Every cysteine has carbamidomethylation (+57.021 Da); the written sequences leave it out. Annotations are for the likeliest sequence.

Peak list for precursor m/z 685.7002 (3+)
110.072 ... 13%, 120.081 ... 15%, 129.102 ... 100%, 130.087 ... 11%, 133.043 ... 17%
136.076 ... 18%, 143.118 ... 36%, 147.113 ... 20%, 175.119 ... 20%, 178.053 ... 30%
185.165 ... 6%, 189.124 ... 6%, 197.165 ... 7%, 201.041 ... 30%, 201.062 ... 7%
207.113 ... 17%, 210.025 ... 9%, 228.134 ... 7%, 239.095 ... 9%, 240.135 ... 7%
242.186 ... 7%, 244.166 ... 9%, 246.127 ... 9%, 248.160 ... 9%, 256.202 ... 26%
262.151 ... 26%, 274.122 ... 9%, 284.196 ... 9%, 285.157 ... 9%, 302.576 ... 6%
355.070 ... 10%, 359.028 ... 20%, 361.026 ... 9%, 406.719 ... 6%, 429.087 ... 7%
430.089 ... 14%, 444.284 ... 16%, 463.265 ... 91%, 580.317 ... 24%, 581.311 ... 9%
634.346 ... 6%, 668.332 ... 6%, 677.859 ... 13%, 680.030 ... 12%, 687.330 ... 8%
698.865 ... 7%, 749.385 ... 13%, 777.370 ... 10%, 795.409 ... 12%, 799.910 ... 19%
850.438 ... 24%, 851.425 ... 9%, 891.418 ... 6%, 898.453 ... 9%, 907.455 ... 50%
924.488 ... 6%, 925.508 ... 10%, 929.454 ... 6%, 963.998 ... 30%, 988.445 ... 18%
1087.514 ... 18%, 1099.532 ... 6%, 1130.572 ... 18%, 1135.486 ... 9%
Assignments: 175.119 y1, 242.186 b2, 262.151 y2, 406.719 y7(2+), 463.265 y8(2+), 634.346 y11(2+), 680.030 precursor-NH3(3+), 698.865 y12(2+), 749.385 y13(2+), 795.409 y7-NH3, 799.910 y14(2+), 850.438 y15(2+), 898.453 y16-H2O(2+), 907.455 y16(2+), 963.998 y17(2+), 1130.572 b10
Assignment: KLNTTTENIDIPARPESR
Match probability: 99%
Alternatives: none in contention
Modifications: none
Molecular formula: C86H147N27O31
Error: +1.5 ppm
Intensity explained: 34%
Source protein: Choline transporter-like protein (GEV33_003302, A0A8J6LE79)
Residues: 18-35
Species: Tenebrio molitor
Neutral mass: 2054.079 Da

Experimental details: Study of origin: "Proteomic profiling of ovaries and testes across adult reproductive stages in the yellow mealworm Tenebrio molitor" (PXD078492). Species: Tenebrio molitor. Conditions of this sample: material: ovary; time: 1 days post-eclosion. The peptides come from proteins digested with trypsin. Setup: Q Exactive HF, HCD.